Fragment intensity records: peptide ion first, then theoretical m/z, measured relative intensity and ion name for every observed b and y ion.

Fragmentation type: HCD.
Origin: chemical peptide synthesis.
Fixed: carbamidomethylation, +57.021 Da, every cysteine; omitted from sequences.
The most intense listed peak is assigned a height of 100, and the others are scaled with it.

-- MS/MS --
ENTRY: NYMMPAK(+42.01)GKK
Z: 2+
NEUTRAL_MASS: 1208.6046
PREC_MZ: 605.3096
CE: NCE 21
# Product m/z	RelativeIntensity	assignment
147.113	22	y1+
278.114	47	b2+
409.154	69	b3+
466.756	16	y8++
548.288	44	y9++
670.425	100	y6+
801.465	59	y7+
932.506	54	y8+
1063.506	17	b9+

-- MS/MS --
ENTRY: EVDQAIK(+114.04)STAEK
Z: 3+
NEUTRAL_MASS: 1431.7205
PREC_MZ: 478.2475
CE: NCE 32
# Product m/z	RelativeIntensity	assignment
147.113	45	y1+
229.118	10	b2+
276.155	13	y2+
347.193	23	y3+
389.209	31	y6++
445.751	24	y7++
448.240	30	y4+
481.269	8	y8++
535.272	100	y5+
543.241	7	b5+
777.410	53	y6+
890.494	17	y7+
961.531	22	y8+

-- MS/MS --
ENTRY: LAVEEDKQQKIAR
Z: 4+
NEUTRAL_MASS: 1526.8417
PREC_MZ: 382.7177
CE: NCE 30
# Product m/z	RelativeIntensity	assignment
175.119	14	y1+
185.128	13	b2+
246.156	17	y2+
359.240	23	y3+
415.558	6	y10+++
436.277	24	y7++
448.581	14	y11+++
472.260	5	y12+++
487.335	16	y4+
493.791	23	y8++
558.312	37	y9++
622.833	100	y10++
672.367	9	y11++
743.452	17	y6+

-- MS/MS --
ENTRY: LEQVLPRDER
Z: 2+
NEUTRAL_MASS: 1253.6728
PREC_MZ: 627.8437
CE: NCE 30
# Product m/z	RelativeIntensity	assignment
175.119	14	y1+
243.134	4	b2+
304.162	100	y2+
371.193	9	b3+
393.217	2	y6++
470.261	5	b4+
506.780	16	y8++
571.302	4	y9++
672.342	5	y5+
951.526	93	b8+
1080.568	7	b9+

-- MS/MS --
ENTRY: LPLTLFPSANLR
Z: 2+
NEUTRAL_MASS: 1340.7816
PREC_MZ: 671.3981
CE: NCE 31
# Product m/z	RelativeIntensity	assignment
175.119	4	y1+
211.144	32	b2+
324.228	9	b3+
329.188	1	y6++
402.722	1	y7++
425.276	22	b4+
538.360	7	b5+
560.315	3	y5+
614.856	21	y11++
657.368	100	y6+
685.428	6	b6+
804.436	75	y7+
917.520	35	y8+
1018.568	47	y9+
1131.652	28	y10+
1228.705	4	y11+

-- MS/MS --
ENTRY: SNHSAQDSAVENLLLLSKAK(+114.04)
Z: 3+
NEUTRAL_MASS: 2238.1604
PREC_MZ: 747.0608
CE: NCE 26
# Product m/z	RelativeIntensity	assignment
261.156	22	y1+
332.193	15	y2+
449.686	16	b9++
460.288	25	y3+
499.220	14	b10++
547.320	75	y4+
563.742	26	b11++
620.763	59	b12++
660.404	87	y5+
677.305	99	b13++
733.847	30	b14++
773.488	100	y6+
790.389	19	b15++
886.572	66	y7+
898.365	26	b9+
990.013	9	b19++
997.433	22	b10+
1126.476	11	b11+
1240.519	12	b12+
1353.603	12	b13+

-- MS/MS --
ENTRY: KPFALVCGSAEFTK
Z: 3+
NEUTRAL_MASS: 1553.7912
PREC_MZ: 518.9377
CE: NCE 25
# Product m/z	RelativeIntensity	assignment
147.113	4	y1+
226.155	3	b2+
248.160	6	y2+
298.158	2	y5++
328.710	8	b6++
341.674	4	y6++
370.185	2	y7++
373.223	1	b3+
395.229	10	y3+
408.725	5	b7++
437.236	2	b8++
444.261	9	b4+
450.200	56	y8++
480.752	2	b9++
499.734	8	y9++
524.271	12	y4+
557.345	100	b5+
595.309	22	y5+
656.413	92	b6+
682.341	21	y6+
704.850	1	b13++
739.362	90	y7+
816.444	6	b7+
873.465	4	b8+
899.393	52	y8+
960.497	1	b9+
998.461	2	y9+

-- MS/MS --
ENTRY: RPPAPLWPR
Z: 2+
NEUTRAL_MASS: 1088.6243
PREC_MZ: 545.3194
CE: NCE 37
# Product m/z	RelativeIntensity	assignment
175.119	53	y1+
254.161	4	b2+
260.156	5	b5++
272.172	20	y2+
334.698	10	y5++
370.216	2	y6++
418.742	9	y7++
422.251	9	b4+
458.251	6	y3+
467.269	39	y8++
519.304	2	b5+
571.335	5	y4+
632.388	38	b6+
668.388	22	y5+
739.425	9	y6+
818.467	38	b7+
836.478	56	y7+
915.520	8	b8+
933.531	100	y8+

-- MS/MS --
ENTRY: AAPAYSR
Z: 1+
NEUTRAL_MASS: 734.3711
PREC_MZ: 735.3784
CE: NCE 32
# Product m/z	RelativeIntensity	assignment
175.119	100	y1+
240.134	37	b3+
262.151	24	y2+
311.171	52	b4+
474.235	37	b5+
496.251	13	y4+
561.267	13	b6+
593.304	41	y5+

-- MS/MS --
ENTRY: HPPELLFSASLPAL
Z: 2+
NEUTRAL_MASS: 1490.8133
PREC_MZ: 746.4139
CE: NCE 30
# Product m/z	RelativeIntensity	assignment
203.139	5	y2+
235.119	2	b2+
300.192	100	y3+
413.276	4	y4+
417.729	2	b7++
461.245	3	b8++
496.764	2	b9++
540.280	2	b10++
574.298	2	b5+
687.382	8	b6+
834.451	11	b7+
921.483	3	b8+
992.520	6	b9+
1079.552	16	b10+
1192.636	38	b11+

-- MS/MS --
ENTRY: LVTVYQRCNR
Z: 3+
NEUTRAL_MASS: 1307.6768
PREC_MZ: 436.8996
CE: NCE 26
# Product m/z	RelativeIntensity	assignment
175.119	1	y1+
213.160	5	b2+
448.711	5	y6++
498.246	5	y7++
548.769	100	y8++
598.304	18	y9++

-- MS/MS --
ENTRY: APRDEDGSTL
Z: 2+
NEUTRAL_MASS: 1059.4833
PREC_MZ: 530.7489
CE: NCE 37
# Product m/z	RelativeIntensity	assignment
132.102	63	y1+
169.097	3	b2+
233.150	60	y2+
325.198	8	b3+
342.651	6	b6++
371.162	4	b7++
440.225	15	b4+
569.268	22	b5+
684.295	100	b6+
741.316	95	b7+
828.348	62	b8+
929.396	20	b9+
989.453	3	y9+

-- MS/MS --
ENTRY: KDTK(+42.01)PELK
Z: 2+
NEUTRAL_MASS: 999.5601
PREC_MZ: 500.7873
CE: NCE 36
# Product m/z	RelativeIntensity	assignment
147.113	46	y1+
244.129	11	b2+
258.145	5	b4++
260.197	58	y2+
345.177	6	b3+
389.239	3	y3+
486.292	100	y4+
515.282	25	b4+
656.398	11	y5+
741.378	19	b6+
757.445	23	y6+
854.462	13	b7+
872.472	54	y7+